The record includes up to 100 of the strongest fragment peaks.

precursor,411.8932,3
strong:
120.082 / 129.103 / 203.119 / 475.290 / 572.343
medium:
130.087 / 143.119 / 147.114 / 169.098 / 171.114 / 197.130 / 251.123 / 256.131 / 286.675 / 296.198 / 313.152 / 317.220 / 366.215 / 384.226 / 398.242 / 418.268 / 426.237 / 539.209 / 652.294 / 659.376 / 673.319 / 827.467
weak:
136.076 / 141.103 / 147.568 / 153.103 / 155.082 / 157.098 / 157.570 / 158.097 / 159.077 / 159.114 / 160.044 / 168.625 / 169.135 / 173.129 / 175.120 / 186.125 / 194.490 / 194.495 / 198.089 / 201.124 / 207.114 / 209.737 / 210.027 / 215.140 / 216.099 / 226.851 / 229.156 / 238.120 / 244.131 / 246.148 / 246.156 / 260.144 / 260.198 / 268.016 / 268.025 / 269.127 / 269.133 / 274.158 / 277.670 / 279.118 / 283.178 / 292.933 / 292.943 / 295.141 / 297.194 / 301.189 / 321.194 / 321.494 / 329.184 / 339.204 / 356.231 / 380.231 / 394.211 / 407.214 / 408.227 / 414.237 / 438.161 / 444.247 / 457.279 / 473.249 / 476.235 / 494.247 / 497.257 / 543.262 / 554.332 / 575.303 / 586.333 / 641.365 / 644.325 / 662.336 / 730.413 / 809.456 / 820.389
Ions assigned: 120.082 (imm F), 129.103 (y1-H2O), 130.087 (y1-NH3), 141.103 (internal PA-CO), 143.119 (internal GI-CO), 147.114 (y1), 155.082 (internal PG), 159.077 (internal AS), 159.114 (y3^2+), 169.098 (internal PA), 171.114 (internal GI), 198.089 (internal GTG-H2O), 201.124 (y4-NH3^2+), 216.099 (internal GTG), 238.120 (internal PAS-H2O), 251.123 (a2), 256.131 (internal PAS), 260.144 (internal MK), 260.198 (y2), 277.670 (y6-H2O^2+), 279.118 (b2), 286.675 (y6^2+), 297.194 (internal KPA), 313.152 (internal ASPG), 317.220 (y3), 329.184 (internal GTGI), 384.226 (internal KPAS), 407.214 (b3), 414.237 (y9^2+), 418.268 (y4), 426.237 (internal PGTGI), 457.279 (y5-H2O), 475.290 (y5), 554.332 (y6-H2O), 572.343 (y6), 575.303 (b5), 641.365 (y7-H2O), 644.325 (b6-H2O), 659.376 (y7), 662.336 (b6), 730.413 (y8), 809.456 (y9-H2O), 827.467 (y9)
Candidates:
- FMKPASPGTGIK (prob. 99%)
PTMs: none
Molecular formula: C56H92N14O15S
Monoisotopic mass: 1232.6587 Da
Error: -0.8 ppm
Intensity explained: 66%
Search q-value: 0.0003
Organism: Kuenenia stuttgartiensis
Precursor neutral mass: 1232.658 Da

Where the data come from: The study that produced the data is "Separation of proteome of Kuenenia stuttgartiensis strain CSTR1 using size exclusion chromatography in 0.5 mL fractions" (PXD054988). The sample under study is from Candidatus Kuenenia stuttgartensis. Cell extract of the anammox bacterium Kuenenia stuttgartiensis strain CSTR1 was separated by size exclusion chromatography into 0.5 mL fractions. Each fraction and the crude extract were analysed by shotgun proteomics to map protein elution profiles. Sample details: run type: fraction series; strain: CSTR1; material: cell extract; extract: size exclusion fraction F4 (0.5 mL); fraction: F4. Proteins were cut into peptides with trypsin. Spectra were recorded on Orbitrap Fusion using HCD fragmentation.